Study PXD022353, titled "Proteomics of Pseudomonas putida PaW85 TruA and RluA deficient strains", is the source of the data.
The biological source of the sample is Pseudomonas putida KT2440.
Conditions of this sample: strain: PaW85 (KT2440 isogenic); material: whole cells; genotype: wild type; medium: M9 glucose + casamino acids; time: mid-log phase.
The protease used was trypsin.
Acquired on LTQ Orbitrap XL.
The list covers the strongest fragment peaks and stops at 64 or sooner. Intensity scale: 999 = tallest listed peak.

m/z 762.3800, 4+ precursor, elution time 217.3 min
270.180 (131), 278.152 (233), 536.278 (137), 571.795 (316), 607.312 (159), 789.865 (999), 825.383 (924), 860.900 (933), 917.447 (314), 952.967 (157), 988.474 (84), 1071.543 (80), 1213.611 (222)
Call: VAVFTQGPAAEAALAAGADRVGMDDLAAEMK, probability 0.90
PTMs: none
Formula: C130H212N36O44S2
Monoisotopic mass: 3045.4900 Da
Protein: Large ribosomal subunit protein uL1 (rplA, Q88QP4)
Taxon: Pseudomonas putida
Observed mass: 3045.491 Da
Residues whose order the peaks leave open: V1-V3, F4-E11, G17-E29, M30-K31
Peak identities: 270.180 is b3; 278.152 is y2; 789.865 is y15^2; 825.383 is y16^2; 860.900 is y17^2; 917.447 is y18^2; 952.967 is y19^2; 988.474 is y20^2; 1071.543 is b11; 1213.611 is b13